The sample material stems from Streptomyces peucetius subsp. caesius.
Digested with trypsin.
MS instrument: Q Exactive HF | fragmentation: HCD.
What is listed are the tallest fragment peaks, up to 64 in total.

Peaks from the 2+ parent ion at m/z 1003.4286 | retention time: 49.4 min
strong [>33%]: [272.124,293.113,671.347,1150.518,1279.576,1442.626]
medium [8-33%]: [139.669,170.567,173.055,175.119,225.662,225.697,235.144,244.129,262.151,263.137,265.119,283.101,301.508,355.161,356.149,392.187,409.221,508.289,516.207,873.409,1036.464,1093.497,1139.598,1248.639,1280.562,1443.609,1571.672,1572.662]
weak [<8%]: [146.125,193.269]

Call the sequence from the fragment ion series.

The 2+ precursor at m/z 1003.4286 corresponds to a neutral mass of 2004.843 Da.

y ladder from the C-terminus, baseline water + proton = 19.018:
y1 175.119: +156.101 = R
y2 262.151: +87.032 = S
y3 409.221: +147.070 = F
y4 508.289: +99.068 = V
y5 671.347: +163.058 = Y
y7 873.409: +202.062 = a gap that could be A + M, or D + S
y8 1036.464: +163.055 = Y
y9 1093.497: +57.033 = G
y10 1150.518: +57.021 = G
y11 1279.576: +129.058 = E
y12 1442.626: +163.050 = Y
y13 1571.672: +129.046 = E
From the last y ion up to MH+: 434.18 = residues left unassigned

b series (read from the N-terminus; start 1.007, a proton):
b2 173.055: +172.048 = a gap that could be D + G
b3 272.124: +99.069 = V

Given the precursor mass, the b ion at 272.124 and the y ion at 1571.672 break bonds that are 163.06 apart: Y

Combined: <gap 172.048>VYEYEGGY<gap 202.062>YVFSR. These steps give only the mass of each gap.

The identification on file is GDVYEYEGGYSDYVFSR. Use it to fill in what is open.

GD accounts for the 172.048 gap (calc. 172.048).
SD accounts for the 202.062 gap (calc. 202.059).
Whole peptide: calculated 2004.838 Da, measured 2004.843.

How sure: 99%
Labelled peaks: 1150.518 y10 | 1442.626 y12 | 1279.576 y11 | 272.124 b3 | 671.347 y5 | 293.113 int(YE) | 873.409 y7 | 1093.497 y9 | 409.221 y3 | 1572.662 y13 M+1 | 1571.672 y13 | 175.119 y1 | 263.137 int(VY) | 235.144 int(VY-CO) | 262.151 y2 | 265.119 int(YE-CO) | 1036.464 y8 | 392.187 y3-NH3 | 173.055 b2 | 244.129 a3 | 508.289 y4